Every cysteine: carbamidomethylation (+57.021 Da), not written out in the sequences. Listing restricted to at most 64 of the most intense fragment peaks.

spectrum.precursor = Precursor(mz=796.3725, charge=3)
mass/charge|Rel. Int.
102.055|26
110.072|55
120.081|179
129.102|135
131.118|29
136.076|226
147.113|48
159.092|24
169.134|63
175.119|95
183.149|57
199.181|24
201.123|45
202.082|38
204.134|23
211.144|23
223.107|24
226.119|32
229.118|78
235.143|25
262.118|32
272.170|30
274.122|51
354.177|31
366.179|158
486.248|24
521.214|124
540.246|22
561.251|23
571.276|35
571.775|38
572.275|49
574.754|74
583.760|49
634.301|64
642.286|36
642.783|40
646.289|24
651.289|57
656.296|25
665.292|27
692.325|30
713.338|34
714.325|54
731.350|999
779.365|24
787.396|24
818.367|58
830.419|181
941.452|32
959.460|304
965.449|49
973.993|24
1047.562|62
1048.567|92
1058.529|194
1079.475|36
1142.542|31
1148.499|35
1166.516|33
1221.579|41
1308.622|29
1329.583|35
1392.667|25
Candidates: {"LCKEDTAFNSYVEVPIGCER": "99%"}
PTMs: only the fixed ones | Formula: C102H159N27O35S2 | Protein: Plexin-A4 (Plxna4, Q80UG2) | Location: 282-301 | Residues whose order the peaks leave open: L1-C2, K3-D5, T6-A7, G17-E19
Interpreted peaks:
102.055 immonium E
120.081 immonium F
136.076 immonium Y
175.119 y1
183.149 internal PI-CO
201.123 internal VE-CO
202.082 internal NS
211.144 internal PI
229.118 internal VE
262.118 internal FN
274.122 b2
366.179 y6(2+)
521.214 y4
540.246 b9(2+)
574.754 b10-H2O(2+)
583.760 b10(2+)
634.301 y5
646.289 b5
665.292 b11(2+)
713.338 y6-H2O
714.325 y6-NH3
731.350 y6
818.367 b7
830.419 y7
941.452 y8-H2O
959.460 y8
965.449 b8
1058.529 y9
1079.475 b9
1148.499 b10-H2O
1166.516 b10
1221.579 y10
1308.622 y11
1329.583 b11

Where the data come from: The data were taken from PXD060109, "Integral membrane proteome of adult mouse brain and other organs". Sample origin: Mus musculus. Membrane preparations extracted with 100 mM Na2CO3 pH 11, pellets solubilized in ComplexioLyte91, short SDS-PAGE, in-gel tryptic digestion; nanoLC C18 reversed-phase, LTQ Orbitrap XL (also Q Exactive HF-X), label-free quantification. Sample details: genotype: wild type; material: forebrain; extract: integral membrane fraction (carbonate-extracted); time: adult. For digestion, trypsin was used.